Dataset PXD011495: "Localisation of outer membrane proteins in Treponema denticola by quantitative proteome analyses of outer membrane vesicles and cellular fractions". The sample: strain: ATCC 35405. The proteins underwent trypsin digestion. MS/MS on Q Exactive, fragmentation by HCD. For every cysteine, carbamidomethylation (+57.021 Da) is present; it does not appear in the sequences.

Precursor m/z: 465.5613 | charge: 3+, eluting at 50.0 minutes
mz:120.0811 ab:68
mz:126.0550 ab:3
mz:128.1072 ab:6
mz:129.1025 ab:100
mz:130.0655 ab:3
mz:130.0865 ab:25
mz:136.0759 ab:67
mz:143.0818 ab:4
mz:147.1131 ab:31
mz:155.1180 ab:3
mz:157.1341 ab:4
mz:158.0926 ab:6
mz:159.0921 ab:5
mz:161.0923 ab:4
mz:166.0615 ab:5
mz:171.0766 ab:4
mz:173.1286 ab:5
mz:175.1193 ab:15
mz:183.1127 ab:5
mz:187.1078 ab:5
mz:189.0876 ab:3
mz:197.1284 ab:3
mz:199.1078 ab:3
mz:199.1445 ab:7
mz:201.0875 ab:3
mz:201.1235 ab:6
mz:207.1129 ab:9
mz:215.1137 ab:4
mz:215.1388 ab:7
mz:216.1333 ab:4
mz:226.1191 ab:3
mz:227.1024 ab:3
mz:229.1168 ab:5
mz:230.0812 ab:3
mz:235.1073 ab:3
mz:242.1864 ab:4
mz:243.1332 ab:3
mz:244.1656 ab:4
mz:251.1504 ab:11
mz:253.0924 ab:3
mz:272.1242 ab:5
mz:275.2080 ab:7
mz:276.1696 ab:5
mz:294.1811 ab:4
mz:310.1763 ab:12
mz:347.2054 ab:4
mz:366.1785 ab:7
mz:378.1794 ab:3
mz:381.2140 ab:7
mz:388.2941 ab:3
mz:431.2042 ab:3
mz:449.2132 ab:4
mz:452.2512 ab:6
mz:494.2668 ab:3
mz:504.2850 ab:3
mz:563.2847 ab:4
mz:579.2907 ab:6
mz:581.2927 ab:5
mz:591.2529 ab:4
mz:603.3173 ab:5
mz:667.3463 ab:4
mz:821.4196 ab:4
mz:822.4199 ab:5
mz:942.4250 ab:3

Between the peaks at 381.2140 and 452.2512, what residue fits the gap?
The gap amounts to 71.0372; the matching residue is alanine (A) at residue mass 71.0371.

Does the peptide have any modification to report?
Yes. Modification(s): oxidation on M6.

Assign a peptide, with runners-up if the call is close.
FKIDYM(+15.99)EAAYK - 99%

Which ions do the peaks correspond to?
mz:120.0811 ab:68 Imm-F
mz:126.0550 ab:3 ?
mz:128.1072 ab:6 ?
mz:129.1025 ab:100 y1-H2O
mz:130.0655 ab:3 ?
mz:130.0865 ab:25 y1-NH3
mz:136.0759 ab:67 Imm-Y
mz:143.0818 ab:4 internal AA
mz:147.1131 ab:31 y1
mz:155.1180 ab:3 ?
mz:157.1341 ab:4 ?
mz:158.0926 ab:6 ?
mz:159.0921 ab:5 ?
mz:161.0923 ab:4 ?
mz:166.0615 ab:5 ?
mz:171.0766 ab:4 ?
mz:173.1286 ab:5 ?
mz:175.1193 ab:15 ?
mz:183.1127 ab:5 ?
mz:187.1078 ab:5 ?
mz:189.0876 ab:3 ?
mz:197.1284 ab:3 ?
mz:199.1078 ab:3 ?
mz:199.1445 ab:7 ?
mz:201.0875 ab:3 internal EA
mz:201.1235 ab:6 internal ID-CO
mz:207.1129 ab:9 internal AY-CO
mz:215.1137 ab:4 ?
mz:215.1388 ab:7 ?
mz:216.1333 ab:4 ?
mz:226.1191 ab:3 ?
mz:227.1024 ab:3 ?
mz:229.1168 ab:5 internal ID
mz:230.0812 ab:3 ?
mz:235.1073 ab:3 internal AY
mz:242.1864 ab:4 internal KI
mz:243.1332 ab:3 ?
mz:244.1656 ab:4 ?
mz:251.1504 ab:11 ?
mz:253.0924 ab:3 ?
mz:272.1242 ab:5 internal EAA
mz:275.2080 ab:7 ?
mz:276.1696 ab:5 b2
mz:294.1811 ab:4 ?
mz:310.1763 ab:12 y2
mz:347.2054 ab:4 ?
mz:366.1785 ab:7 ?
mz:378.1794 ab:3 ?
mz:381.2140 ab:7 y3
mz:388.2941 ab:3 ?
mz:431.2042 ab:3 ?
mz:449.2132 ab:4 ?
mz:452.2512 ab:6 y4
mz:494.2668 ab:3 ?
mz:504.2850 ab:3 b4
mz:563.2847 ab:4 y5-H2O
mz:579.2907 ab:6 ?
mz:581.2927 ab:5 y5
mz:591.2529 ab:4 ?
mz:603.3173 ab:5 ?
mz:667.3463 ab:4 b5
mz:821.4196 ab:4 ?
mz:822.4199 ab:5 ?
mz:942.4250 ab:3 y8-CH4SO